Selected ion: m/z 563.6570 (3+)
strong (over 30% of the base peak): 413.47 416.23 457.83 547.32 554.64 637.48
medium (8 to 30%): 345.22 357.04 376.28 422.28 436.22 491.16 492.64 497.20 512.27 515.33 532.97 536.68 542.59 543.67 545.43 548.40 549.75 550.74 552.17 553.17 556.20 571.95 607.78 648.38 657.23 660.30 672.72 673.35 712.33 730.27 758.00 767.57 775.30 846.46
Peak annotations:
y_2+	345.22
b_7-H2O++	413.47
y_3+	416.23
b_7++	422.28
b_8++	457.83
b_3+ or b_9++	515.33
y_4+	547.32
y_4+ isotope	548.40
b_10++	571.95
b_11++	637.48
y_5+	660.30
b_12++	673.35
b_13++	758.00
y_6+	775.30
y_7+	846.46
Sequence: (+229.16)-AITGASLADIMAK(+42.01)R 99%
Theoretical neutral mass: 1687.9494 Da
Error: -0.1 ppm
Intensity explained: 45%
Bond coverage: 7 of 13
From protein: Large ribosomal subunit protein eL24 (RPL24, P83731)
Location: 81-94
Residues whose order the peaks leave open: A1-L7

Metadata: Species of origin: Homo sapiens. Sample conditions: material: cells; health: high grade serous ovarian cancer; extract: acetyl-lysine peptide enrichment (acetylome); multiplexed conditions: cell line pairs (platinum-sensitive and resistant), carboplatin 8 h, 24 h or vehicle, plus bridge channel. The proteins had been digested by trypsin. Measured on Orbitrap Fusion (CID). MS2 resolution: low (0.5 m/z tolerance).